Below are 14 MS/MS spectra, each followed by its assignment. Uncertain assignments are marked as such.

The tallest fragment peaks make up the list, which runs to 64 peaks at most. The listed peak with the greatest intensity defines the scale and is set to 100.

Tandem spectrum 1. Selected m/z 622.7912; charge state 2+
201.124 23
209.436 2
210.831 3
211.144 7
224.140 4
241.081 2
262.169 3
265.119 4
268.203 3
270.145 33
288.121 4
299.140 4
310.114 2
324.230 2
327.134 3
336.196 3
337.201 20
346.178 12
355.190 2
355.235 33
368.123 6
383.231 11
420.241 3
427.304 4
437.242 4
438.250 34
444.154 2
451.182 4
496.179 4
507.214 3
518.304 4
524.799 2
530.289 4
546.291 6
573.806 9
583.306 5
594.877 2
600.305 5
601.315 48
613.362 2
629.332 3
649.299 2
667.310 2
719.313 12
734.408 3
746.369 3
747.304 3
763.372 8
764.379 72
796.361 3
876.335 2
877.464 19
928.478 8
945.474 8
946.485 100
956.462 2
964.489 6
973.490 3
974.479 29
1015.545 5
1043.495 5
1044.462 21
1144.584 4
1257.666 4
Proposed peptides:
  SIS[Phospho]LYYTGEK[Label:2H(4)], probability 0.99
Precursor mass error: +0.2 ppm | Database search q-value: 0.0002 | Taxon: Homo sapiens | Precursor neutral mass: 1243.568 Da
Ion assignments:
201.124 23 b2
209.436 2 ?
210.831 3 ?
211.144 7 ?
224.140 4 ?
241.081 2 ?
262.169 3 y2-H2O
265.119 4 int(YT)
268.203 3 ?
270.145 33 b3-H3PO4
288.121 4 int(TGE)
299.140 4 int(YY-CO)
310.114 2 ?
324.230 2 ?
327.134 3 int(YY)
336.196 3 ?
337.201 20 y3
346.178 12 ?
355.190 2 ?
355.235 33 ?
368.123 6 b3
383.231 11 b4-H3PO4
420.241 3 y4-H2O
427.304 4 ?
437.242 4 ?
438.250 34 y4
444.154 2 int(S[Phospho]LY)
451.182 4 int(YTGE)
496.179 4 ?
507.214 3 ?
518.304 4 ?
524.799 2 ?
530.289 4 y9-H3PO4²⁺
546.291 6 b5-H3PO4
573.806 9 precursor-H3PO4²⁺
583.306 5 y5-H2O
594.877 2 ?
600.305 5 ?
601.315 48 y5
613.362 2 ?
629.332 3 ?
649.299 2 ?
667.310 2 ?
719.313 12 ?
734.408 3 ?
746.369 3 y6-H2O
747.304 3 ?
763.372 8 ?
764.379 72 y6
796.361 3 ?
876.335 2 ?
877.464 19 y7
928.478 8 ?
945.474 8 ?
946.485 100 y8-H3PO4
956.462 2 ?
964.489 6 ?
973.490 3 ?
974.479 29 ?
1015.545 5 ?
1043.495 5 ?
1044.462 21 y8
1144.584 4 ?
1257.666 4 ?

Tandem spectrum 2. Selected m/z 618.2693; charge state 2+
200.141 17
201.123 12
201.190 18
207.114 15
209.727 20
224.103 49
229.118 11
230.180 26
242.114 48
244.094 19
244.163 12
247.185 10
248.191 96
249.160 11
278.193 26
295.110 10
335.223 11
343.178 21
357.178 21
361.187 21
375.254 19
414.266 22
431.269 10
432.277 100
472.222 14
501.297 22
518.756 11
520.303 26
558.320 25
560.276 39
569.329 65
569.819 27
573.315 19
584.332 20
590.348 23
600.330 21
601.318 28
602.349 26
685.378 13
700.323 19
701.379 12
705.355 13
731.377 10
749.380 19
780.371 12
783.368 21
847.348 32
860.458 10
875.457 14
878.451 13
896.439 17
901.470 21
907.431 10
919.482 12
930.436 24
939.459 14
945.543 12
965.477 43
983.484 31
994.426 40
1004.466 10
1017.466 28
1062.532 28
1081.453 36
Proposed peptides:
  GPSFM[Oxidation]TS[Phospho]PSPK[Label:2H(4)], probability 0.90
  GPSFM[Oxidation]T[Phospho]SPSPK[Label:2H(4)], probability 0.05
Precursor mass error: -0.2 ppm | Taxon: Homo sapiens | Precursor neutral mass: 1234.524 Da
Ion assignments for the first candidate:
200.141 17 ?
201.123 12 ?
201.190 18 ?
207.114 15 ?
209.727 20 ?
224.103 49 b3-H2O
229.118 11 ?
230.180 26 y2-H2O
242.114 48 b3
244.094 19 ?
244.163 12 ?
247.185 10 ?
248.191 96 y2
249.160 11 ?
278.193 26 ?
295.110 10 ?
335.223 11 y3
343.178 21 ?
357.178 21 ?
361.187 21 ?
375.254 19 ?
414.266 22 y4-H2O
431.269 10 ?
432.277 100 y4
472.222 14 b5-CH4SO
501.297 22 y5-H3PO4
518.756 11 ?
520.303 26 ?
558.320 25 ?
560.276 39 ?
569.329 65 ?
569.819 27 ?
573.315 19 ?
584.332 20 ?
590.348 23 ?
600.330 21 ?
601.318 28 ?
602.349 26 y6-H3PO4
685.378 13 ?
700.323 19 y6
701.379 12 ?
705.355 13 ?
731.377 10 ?
749.380 19 y7-H3PO4
780.371 12 ?
783.368 21 ?
847.348 32 ?
860.458 10 ?
875.457 14 ?
878.451 13 ?
896.439 17 ?
901.470 21 ?
907.431 10 ?
919.482 12 ?
930.436 24 ?
939.459 14 ?
945.543 12 ?
965.477 43 ?
983.484 31 y9-H3PO4
994.426 40 y8
1004.466 10 ?
1017.466 28 y9-CH4SO
1062.532 28 ?
1081.453 36 y9

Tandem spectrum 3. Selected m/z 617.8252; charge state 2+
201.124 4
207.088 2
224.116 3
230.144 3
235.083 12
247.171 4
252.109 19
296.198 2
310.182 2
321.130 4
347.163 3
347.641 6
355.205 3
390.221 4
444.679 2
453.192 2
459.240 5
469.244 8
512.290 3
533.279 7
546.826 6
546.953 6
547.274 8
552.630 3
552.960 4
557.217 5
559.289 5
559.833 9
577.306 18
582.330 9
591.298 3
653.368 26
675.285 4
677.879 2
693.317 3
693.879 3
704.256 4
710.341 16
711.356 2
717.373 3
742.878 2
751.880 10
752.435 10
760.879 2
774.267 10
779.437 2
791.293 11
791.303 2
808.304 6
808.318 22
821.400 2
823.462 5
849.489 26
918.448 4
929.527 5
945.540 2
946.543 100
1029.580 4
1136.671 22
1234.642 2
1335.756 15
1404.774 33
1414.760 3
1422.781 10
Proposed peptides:
  LSINK[Label:2H(4)]PTS[Phospho]ER[Label:13C(6)], probability 0.60
  LSINK[Label:2H(4)]PT[Phospho]SER[Label:13C(6)], probability 0.30
  anything else, probability 0.10
Taxon: Homo sapiens | Precursor neutral mass: 1233.636 Da
Ion assignments for the first candidate:
201.124 4 b2
207.088 2 ?
224.116 3 ?
230.144 3 ?
235.083 12 ?
247.171 4 ?
252.109 19 ?
296.198 2 b3-H2O
310.182 2 y2
321.130 4 ?
347.163 3 ?
347.641 6 ?
355.205 3 ?
390.221 4 ?
444.679 2 ?
453.192 2 ?
459.240 5 ?
469.244 8 ?
512.290 3 y9-H3PO4²⁺
533.279 7 ?
546.826 6 ?
546.953 6 ?
547.274 8 ?
552.630 3 ?
552.960 4 ?
557.217 5 ?
559.289 5 ?
559.833 9 ?
577.306 18 y5-H3PO4
582.330 9 ?
591.298 3 ?
653.368 26 ?
675.285 4 y5
677.879 2 ?
693.317 3 ?
693.879 3 ?
704.256 4 ?
710.341 16 ?
711.356 2 ?
717.373 3 ?
742.878 2 ?
751.880 10 ?
752.435 10 ?
760.879 2 ?
774.267 10 ?
779.437 2 ?
791.293 11 ?
791.303 2 ?
808.304 6 ?
808.318 22 ?
821.400 2 ?
823.462 5 y7-H3PO4
849.489 26 ?
918.448 4 ?
929.527 5 ?
945.540 2 ?
946.543 100 ?
1029.580 4 ?
1136.671 22 ?
1234.642 2 precursor
1335.756 15 ?
1404.774 33 ?
1414.760 3 ?
1422.781 10 ?

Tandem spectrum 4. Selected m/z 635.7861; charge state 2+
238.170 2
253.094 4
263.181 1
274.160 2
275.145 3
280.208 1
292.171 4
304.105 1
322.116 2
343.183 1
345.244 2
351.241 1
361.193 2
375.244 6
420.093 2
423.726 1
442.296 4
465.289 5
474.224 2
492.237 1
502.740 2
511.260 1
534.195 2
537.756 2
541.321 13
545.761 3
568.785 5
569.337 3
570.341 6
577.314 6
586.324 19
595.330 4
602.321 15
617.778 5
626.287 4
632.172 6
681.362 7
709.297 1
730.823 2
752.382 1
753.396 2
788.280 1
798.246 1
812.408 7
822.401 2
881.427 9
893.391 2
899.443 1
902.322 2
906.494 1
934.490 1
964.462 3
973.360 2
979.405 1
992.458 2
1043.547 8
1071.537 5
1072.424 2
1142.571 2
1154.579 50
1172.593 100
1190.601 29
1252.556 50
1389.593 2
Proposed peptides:
  ER[Label:13C(6)]S[Phospho]MSENAVR[Label:13C(6)], probability 0.99
Precursor mass error: +0.1 ppm | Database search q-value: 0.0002 | Taxon: Homo sapiens | Precursor neutral mass: 1269.558 Da
Ion assignments:
238.170 2 ?
253.094 4 ?
263.181 1 y2-NH3
274.160 2 b2-H2O
275.145 3 b2-NH3
280.208 1 y2
292.171 4 b2
304.105 1 ?
322.116 2 ?
343.183 1 ?
345.244 2 ?
351.241 1 y3
361.193 2 b3-H3PO4
375.244 6 ?
420.093 2 ?
423.726 1 ?
442.296 4 ?
465.289 5 y4
474.224 2 ?
492.237 1 b4-H3PO4
502.740 2 ?
511.260 1 ?
534.195 2 ?
537.756 2 ?
541.321 13 ?
545.761 3 ?
568.785 5 ?
569.337 3 ?
570.341 6 ?
577.314 6 ?
586.324 19 ?
595.330 4 ?
602.321 15 ?
617.778 5 ?
626.287 4 ?
632.172 6 ?
681.362 7 y6
709.297 1 ?
730.823 2 ?
752.382 1 ?
753.396 2 ?
788.280 1 b6-H2O
798.246 1 ?
812.408 7 y7
822.401 2 ?
881.427 9 y8-H3PO4
893.391 2 b8-H3PO4
899.443 1 ?
902.322 2 b7-H2O
906.494 1 ?
934.490 1 ?
964.462 3 ?
973.360 2 b8-H2O
979.405 1 y8
992.458 2 b9-H3PO4
1043.547 8 y9-H3PO4
1071.537 5 ?
1072.424 2 b9-H2O
1142.571 2 ?
1154.579 50 ?
1172.593 100 ?
1190.601 29 ?
1252.556 50 ?
1389.593 2 ?

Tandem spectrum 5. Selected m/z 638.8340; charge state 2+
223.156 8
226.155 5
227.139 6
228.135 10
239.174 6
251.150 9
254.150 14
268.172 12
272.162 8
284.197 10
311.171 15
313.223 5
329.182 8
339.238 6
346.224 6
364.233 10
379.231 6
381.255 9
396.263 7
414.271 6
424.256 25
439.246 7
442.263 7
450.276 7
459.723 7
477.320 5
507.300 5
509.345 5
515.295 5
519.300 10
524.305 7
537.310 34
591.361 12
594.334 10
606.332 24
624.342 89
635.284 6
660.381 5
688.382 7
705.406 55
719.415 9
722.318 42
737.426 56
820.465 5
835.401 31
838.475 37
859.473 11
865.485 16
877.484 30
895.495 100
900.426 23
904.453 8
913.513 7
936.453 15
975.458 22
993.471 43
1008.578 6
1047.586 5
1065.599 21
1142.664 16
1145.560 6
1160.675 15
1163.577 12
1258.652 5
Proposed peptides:
  LGLGTLSSS[Phospho]LSR[Label:13C(6)], probability 0.75
  LGLGTLSS[Phospho]SLSR[Label:13C(6)], probability 0.20
Taxon: Homo sapiens | Precursor neutral mass: 1275.653 Da
Ion assignments for the first candidate:
223.156 8 ?
226.155 5 ?
227.139 6 ?
228.135 10 int(GLG)
239.174 6 ?
251.150 9 ?
254.150 14 int(LGT-H2O)
268.172 12 y2
272.162 8 int(LGT)
284.197 10 b3
311.171 15 ?
313.223 5 ?
329.182 8 int(GLGT)
339.238 6 ?
346.224 6 ?
364.233 10 y3-NH3
379.231 6 ?
381.255 9 y3
396.263 7 ?
414.271 6 a5
424.256 25 b5-H2O
439.246 7 ?
442.263 7 b5
450.276 7 y4-H3PO4
459.723 7 y8-H2O²⁺
477.320 5 ?
507.300 5 ?
509.345 5 ?
515.295 5 ?
519.300 10 ?
524.305 7 ?
537.310 34 y5-H3PO4
591.361 12 ?
594.334 10 ?
606.332 24 ?
624.342 89 y6-H3PO4
635.284 6 y5
660.381 5 ?
688.382 7 ?
705.406 55 ?
719.415 9 ?
722.318 42 y6
737.426 56 y7-H3PO4
820.465 5 ?
835.401 31 y7
838.475 37 y8-H3PO4
859.473 11 ?
865.485 16 ?
877.484 30 ?
895.495 100 y9-H3PO4
900.426 23 ?
904.453 8 ?
913.513 7 ?
936.453 15 y8
975.458 22 y9-H2O
993.471 43 y9
1008.578 6 y10-H3PO4
1047.586 5 ?
1065.599 21 y11-H3PO4
1142.664 16 ?
1145.560 6 y11-H2O
1160.675 15 ?
1163.577 12 y11
1258.652 5 ?

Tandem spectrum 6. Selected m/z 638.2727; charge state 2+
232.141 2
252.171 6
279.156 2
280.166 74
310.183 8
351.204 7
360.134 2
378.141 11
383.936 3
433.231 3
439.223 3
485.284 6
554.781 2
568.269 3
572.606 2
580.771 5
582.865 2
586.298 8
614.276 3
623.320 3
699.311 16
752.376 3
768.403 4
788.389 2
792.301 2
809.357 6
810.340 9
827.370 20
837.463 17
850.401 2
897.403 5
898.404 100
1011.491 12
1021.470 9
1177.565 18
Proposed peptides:
  S[Phospho]PLAQMEEER[Label:13C(6)], probability 0.99
Precursor mass error: -0.1 ppm | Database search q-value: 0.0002 | Taxon: Homo sapiens | Precursor neutral mass: 1274.531 Da
Ion assignments:
232.141 2 ?
252.171 6 ?
279.156 2 ?
280.166 74 b3-H3PO4
310.183 8 y2
351.204 7 b4-H3PO4
360.134 2 b3-H2O
378.141 11 b3
383.936 3 ?
433.231 3 ?
439.223 3 y3
485.284 6 ?
554.781 2 y9²⁺
568.269 3 y4
572.606 2 ?
580.771 5 ?
582.865 2 ?
586.298 8 ?
614.276 3 ?
623.320 3 ?
699.311 16 y5
752.376 3 ?
768.403 4 ?
788.389 2 ?
792.301 2 ?
809.357 6 y6-H2O
810.340 9 y6-NH3
827.370 20 y6
837.463 17 ?
850.401 2 ?
897.403 5 ?
898.404 100 y7
1011.491 12 y8
1021.470 9 ?
1177.565 18 ?

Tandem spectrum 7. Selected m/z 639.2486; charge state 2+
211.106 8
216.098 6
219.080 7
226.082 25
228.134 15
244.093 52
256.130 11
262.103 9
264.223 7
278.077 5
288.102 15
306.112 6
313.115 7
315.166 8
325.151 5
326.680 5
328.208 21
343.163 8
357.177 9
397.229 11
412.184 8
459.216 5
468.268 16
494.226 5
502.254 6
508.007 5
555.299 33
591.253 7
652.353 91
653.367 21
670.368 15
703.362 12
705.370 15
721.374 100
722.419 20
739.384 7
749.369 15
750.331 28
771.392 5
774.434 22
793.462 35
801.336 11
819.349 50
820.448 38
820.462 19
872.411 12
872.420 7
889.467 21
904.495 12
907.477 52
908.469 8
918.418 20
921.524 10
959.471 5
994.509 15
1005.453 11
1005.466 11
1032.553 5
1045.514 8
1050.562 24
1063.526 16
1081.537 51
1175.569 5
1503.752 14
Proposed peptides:
  SSSVS[Phospho]PSAS[Phospho]FR[Label:13C(6)], probability 0.80
  SSSVS[Phospho]PS[Phospho]ASFR[Label:13C(6)], probability 0.15
Taxon: Homo sapiens | Precursor neutral mass: 1276.483 Da
Ion assignments for the first candidate:
211.106 8 ?
216.098 6 ?
219.080 7 ?
226.082 25 ?
228.134 15 ?
244.093 52 b3-H2O
256.130 11 int(PSA)
262.103 9 b3
264.223 7 ?
278.077 5 ?
288.102 15 ?
306.112 6 ?
313.115 7 ?
315.166 8 ?
325.151 5 ?
326.680 5 y6-H3PO4²⁺
328.208 21 y2
343.163 8 b4-H2O
357.177 9 ?
397.229 11 y3-H3PO4
412.184 8 ?
459.216 5 ?
468.268 16 y4-H3PO4
494.226 5 ?
502.254 6 ?
508.007 5 ?
555.299 33 y5-H3PO4
591.253 7 ?
652.353 91 y6-H3PO4
653.367 21 ?
670.368 15 ?
703.362 12 ?
705.370 15 ?
721.374 100 ?
722.419 20 ?
739.384 7 ?
749.369 15 ?
750.331 28 y6
771.392 5 ?
774.434 22 ?
793.462 35 ?
801.336 11 ?
819.349 50 y7-H3PO4
820.448 38 ?
820.462 19 ?
872.411 12 ?
872.420 7 ?
889.467 21 ?
904.495 12 ?
907.477 52 ?
908.469 8 ?
918.418 20 y8-H3PO4
921.524 10 ?
959.471 5 ?
994.509 15 ?
1005.453 11 y9-H3PO4
1005.466 11 ?
1032.553 5 ?
1045.514 8 ?
1050.562 24 ?
1063.526 16 ?
1081.537 51 ?
1175.569 5 ?
1503.752 14 ?

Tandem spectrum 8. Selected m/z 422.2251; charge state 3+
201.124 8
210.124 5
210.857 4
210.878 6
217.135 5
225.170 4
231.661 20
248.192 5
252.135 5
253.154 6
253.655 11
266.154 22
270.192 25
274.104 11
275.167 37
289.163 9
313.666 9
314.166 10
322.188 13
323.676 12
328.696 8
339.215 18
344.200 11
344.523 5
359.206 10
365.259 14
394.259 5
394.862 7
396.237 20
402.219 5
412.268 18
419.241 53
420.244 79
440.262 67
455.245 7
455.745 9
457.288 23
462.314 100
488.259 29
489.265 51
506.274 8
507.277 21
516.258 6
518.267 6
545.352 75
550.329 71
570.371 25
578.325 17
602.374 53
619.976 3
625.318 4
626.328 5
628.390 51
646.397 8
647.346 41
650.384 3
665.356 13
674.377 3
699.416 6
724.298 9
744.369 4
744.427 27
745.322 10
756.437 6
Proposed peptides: unknown
Precursor neutral mass: 1263.653 Da

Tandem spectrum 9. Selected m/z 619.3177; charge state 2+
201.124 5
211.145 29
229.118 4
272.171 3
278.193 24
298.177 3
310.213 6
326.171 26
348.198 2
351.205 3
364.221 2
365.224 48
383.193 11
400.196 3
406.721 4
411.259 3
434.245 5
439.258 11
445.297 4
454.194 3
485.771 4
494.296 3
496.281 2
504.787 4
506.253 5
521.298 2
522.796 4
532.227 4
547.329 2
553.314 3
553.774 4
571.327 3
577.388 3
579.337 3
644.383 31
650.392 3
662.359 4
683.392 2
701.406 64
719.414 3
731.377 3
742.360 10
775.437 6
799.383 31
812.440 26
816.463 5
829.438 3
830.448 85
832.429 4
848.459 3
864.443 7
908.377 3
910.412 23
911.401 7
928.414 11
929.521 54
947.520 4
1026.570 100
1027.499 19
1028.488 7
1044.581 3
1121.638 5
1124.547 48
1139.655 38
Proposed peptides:
  IPVEGPLS[Phospho]PSR[Label:13C(6)], probability 0.99
Precursor mass error: -0.2 ppm | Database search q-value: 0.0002 | Taxon: Homo sapiens | Precursor neutral mass: 1236.621 Da
Ion assignments:
201.124 5 int(VE-CO)
211.145 29 b2
229.118 4 int(VE)
272.171 3 ?
278.193 24 ?
298.177 3 ?
310.213 6 b3
326.171 26 int(PVE)
348.198 2 y3-NH3
351.205 3 y7-H3PO4²⁺
364.221 2 ?
365.224 48 y3
383.193 11 int(PVEG)
400.196 3 y7²⁺
406.721 4 ?
411.259 3 a4
434.245 5 y4-H3PO4
439.258 11 b4
445.297 4 ?
454.194 3 ?
485.771 4 ?
494.296 3 ?
496.281 2 b5
504.787 4 ?
506.253 5 ?
521.298 2 ?
522.796 4 ?
532.227 4 y4
547.329 2 y5-H3PO4
553.314 3 ?
553.774 4 y10-H2O²⁺
571.327 3 ?
577.388 3 ?
579.337 3 ?
644.383 31 y6-H3PO4
650.392 3 ?
662.359 4 ?
683.392 2 ?
701.406 64 y7-H3PO4
719.414 3 ?
731.377 3 ?
742.360 10 y6
775.437 6 b8-H3PO4
799.383 31 y7
812.440 26 ?
816.463 5 ?
829.438 3 ?
830.448 85 y8-H3PO4
832.429 4 ?
848.459 3 ?
864.443 7 ?
908.377 3 ?
910.412 23 y8-H2O
911.401 7 y8-NH3
928.414 11 y8
929.521 54 y9-H3PO4
947.520 4 ?
1026.570 100 y10-H3PO4
1027.499 19 y9
1028.488 7 ?
1044.581 3 ?
1121.638 5 ?
1124.547 48 y10
1139.655 38 ?

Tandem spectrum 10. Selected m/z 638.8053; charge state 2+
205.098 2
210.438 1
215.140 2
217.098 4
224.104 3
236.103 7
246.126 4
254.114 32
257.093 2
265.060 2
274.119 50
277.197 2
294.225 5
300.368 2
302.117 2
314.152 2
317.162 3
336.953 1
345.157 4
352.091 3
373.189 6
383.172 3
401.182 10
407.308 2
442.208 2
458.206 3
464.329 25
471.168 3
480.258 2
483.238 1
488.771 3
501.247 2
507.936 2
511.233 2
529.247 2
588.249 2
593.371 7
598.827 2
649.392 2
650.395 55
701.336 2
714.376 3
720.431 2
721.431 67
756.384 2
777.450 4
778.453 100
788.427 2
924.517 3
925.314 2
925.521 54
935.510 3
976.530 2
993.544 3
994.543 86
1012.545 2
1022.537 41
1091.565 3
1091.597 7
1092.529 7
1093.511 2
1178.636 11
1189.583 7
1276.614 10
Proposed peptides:
  SPS[Phospho]FGAGEGLLR[Label:13C(6)], probability 0.75
  S[Phospho]PSFGAGEGLLR[Label:13C(6)], probability 0.20
Taxon: Homo sapiens | Precursor neutral mass: 1275.596 Da
Ion assignments for the first candidate:
205.098 2 int(FG)
210.438 1 ?
215.140 2 ?
217.098 4 ?
224.104 3 ?
236.103 7 ?
246.126 4 ?
254.114 32 b3-H3PO4
257.093 2 ?
265.060 2 int(PS[Phospho])
274.119 50 ?
277.197 2 y2-NH3
294.225 5 y2
300.368 2 ?
302.117 2 ?
314.152 2 ?
317.162 3 ?
336.953 1 ?
345.157 4 ?
352.091 3 b3
373.189 6 ?
383.172 3 ?
401.182 10 b4-H3PO4
407.308 2 y3
442.208 2 ?
458.206 3 b5-H3PO4
464.329 25 y4
471.168 3 ?
480.258 2 ?
483.238 1 ?
488.771 3 ?
501.247 2 ?
507.936 2 ?
511.233 2 ?
529.247 2 b6-H3PO4
588.249 2 ?
593.371 7 y5
598.827 2 ?
649.392 2 ?
650.395 55 y6
701.336 2 ?
714.376 3 ?
720.431 2 ?
721.431 67 y7
756.384 2 ?
777.450 4 ?
778.453 100 y8
788.427 2 ?
924.517 3 ?
925.314 2 ?
925.521 54 y9
935.510 3 ?
976.530 2 ?
993.544 3 ?
994.543 86 y10-H3PO4
1012.545 2 ?
1022.537 41 ?
1091.565 3 ?
1091.597 7 y11-H3PO4
1092.529 7 y10
1093.511 2 ?
1178.636 11 ?
1189.583 7 y11
1276.614 10 ?

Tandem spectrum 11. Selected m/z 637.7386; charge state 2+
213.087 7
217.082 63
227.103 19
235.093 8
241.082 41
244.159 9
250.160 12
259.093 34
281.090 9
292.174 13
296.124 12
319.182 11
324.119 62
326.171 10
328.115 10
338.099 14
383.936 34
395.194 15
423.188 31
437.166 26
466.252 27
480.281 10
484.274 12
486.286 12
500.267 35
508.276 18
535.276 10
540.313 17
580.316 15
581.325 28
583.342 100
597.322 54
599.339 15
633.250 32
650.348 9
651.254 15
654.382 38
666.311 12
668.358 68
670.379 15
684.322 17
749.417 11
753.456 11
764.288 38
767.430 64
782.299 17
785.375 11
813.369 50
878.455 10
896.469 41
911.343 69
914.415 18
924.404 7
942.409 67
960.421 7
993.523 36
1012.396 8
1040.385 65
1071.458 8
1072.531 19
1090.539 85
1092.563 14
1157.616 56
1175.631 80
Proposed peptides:
  R[Label:13C(6)]SS[Phospho]FSMEEES, probability 0.85
  R[Label:13C(6)]S[Phospho]SFSMEEES, probability 0.15
Precursor mass error: -0.2 ppm | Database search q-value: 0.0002 | Taxon: Homo sapiens | Precursor neutral mass: 1273.463 Da
Ion assignments for the first candidate:
213.087 7 ?
217.082 63 y2-H2O
227.103 19 ?
235.093 8 y2
241.082 41 ?
244.159 9 ?
250.160 12 b2
259.093 34 ?
281.090 9 ?
292.174 13 ?
296.124 12 ?
319.182 11 b3-H3PO4
324.119 62 ?
326.171 10 ?
328.115 10 ?
338.099 14 ?
383.936 34 ?
395.194 15 ?
423.188 31 ?
437.166 26 ?
466.252 27 b4-H3PO4
480.281 10 ?
484.274 12 ?
486.286 12 ?
500.267 35 ?
508.276 18 ?
535.276 10 ?
540.313 17 ?
580.316 15 ?
581.325 28 ?
583.342 100 ?
597.322 54 ?
599.339 15 ?
633.250 32 b5-H2O
650.348 9 ?
651.254 15 b5
654.382 38 ?
666.311 12 ?
668.358 68 ?
670.379 15 ?
684.322 17 b6-H3PO4
749.417 11 ?
753.456 11 ?
764.288 38 b6-H2O
767.430 64 ?
782.299 17 b6
785.375 11 ?
813.369 50 b7-H3PO4
878.455 10 ?
896.469 41 ?
911.343 69 b7
914.415 18 ?
924.404 7 ?
942.409 67 b8-H3PO4
960.421 7 ?
993.523 36 ?
1012.396 8 a8
1040.385 65 b8
1071.458 8 b9-H3PO4
1072.531 19 ?
1090.539 85 ?
1092.563 14 ?
1157.616 56 ?
1175.631 80 ?

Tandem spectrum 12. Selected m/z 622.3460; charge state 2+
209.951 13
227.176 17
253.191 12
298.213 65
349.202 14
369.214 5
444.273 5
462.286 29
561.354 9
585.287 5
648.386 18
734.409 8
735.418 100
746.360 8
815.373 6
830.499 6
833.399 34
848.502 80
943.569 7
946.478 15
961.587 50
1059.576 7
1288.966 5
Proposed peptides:
  ALLLSSVLS[Phospho]EK[Label:2H(4)], probability 0.95
Precursor mass error: +0.0 ppm | Taxon: Homo sapiens | Precursor neutral mass: 1242.677 Da
Ion assignments:
209.951 13 ?
227.176 17 int(LL)
253.191 12 ?
298.213 65 b3
349.202 14 y3-H3PO4
369.214 5 ?
444.273 5 ?
462.286 29 y4-H3PO4
561.354 9 y5-H3PO4
585.287 5 ?
648.386 18 y6-H3PO4
734.409 8 ?
735.418 100 y7-H3PO4
746.360 8 y6
815.373 6 y7-H2O
830.499 6 ?
833.399 34 y7
848.502 80 y8-H3PO4
943.569 7 ?
946.478 15 y8
961.587 50 y9-H3PO4
1059.576 7 y9
1288.966 5 ?

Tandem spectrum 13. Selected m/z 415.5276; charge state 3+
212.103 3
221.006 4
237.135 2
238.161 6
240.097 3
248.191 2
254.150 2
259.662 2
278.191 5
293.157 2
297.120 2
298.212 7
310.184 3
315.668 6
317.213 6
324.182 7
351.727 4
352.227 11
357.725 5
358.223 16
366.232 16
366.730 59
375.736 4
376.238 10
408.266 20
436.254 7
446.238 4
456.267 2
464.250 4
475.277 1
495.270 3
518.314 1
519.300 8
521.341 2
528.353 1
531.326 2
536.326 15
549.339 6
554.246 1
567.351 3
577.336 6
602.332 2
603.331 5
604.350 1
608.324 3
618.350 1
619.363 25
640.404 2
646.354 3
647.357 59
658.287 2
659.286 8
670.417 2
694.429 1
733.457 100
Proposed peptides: unknown
Precursor neutral mass: 1243.561 Da

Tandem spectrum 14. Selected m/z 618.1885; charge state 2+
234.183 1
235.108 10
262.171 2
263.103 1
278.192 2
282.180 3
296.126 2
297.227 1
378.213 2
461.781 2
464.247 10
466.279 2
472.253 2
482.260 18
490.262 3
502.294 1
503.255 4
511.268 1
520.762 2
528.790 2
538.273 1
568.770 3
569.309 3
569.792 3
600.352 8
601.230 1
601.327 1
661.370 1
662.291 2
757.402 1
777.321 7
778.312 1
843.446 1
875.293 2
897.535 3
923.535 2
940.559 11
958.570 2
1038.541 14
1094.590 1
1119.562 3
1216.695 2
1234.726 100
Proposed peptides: no peptide assigned
Precursor neutral mass: 1234.362 Da

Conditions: Species: Homo sapiens. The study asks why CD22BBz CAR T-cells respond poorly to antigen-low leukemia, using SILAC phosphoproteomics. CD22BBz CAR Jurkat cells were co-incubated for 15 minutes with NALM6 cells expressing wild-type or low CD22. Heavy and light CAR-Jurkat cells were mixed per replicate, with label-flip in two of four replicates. Proteins were proteolysed with trypsin. The measurements were made on Q Exactive HF-X. Peaks come from MaxQuant's processed lists, in which most multiply charged fragments are given as 1+.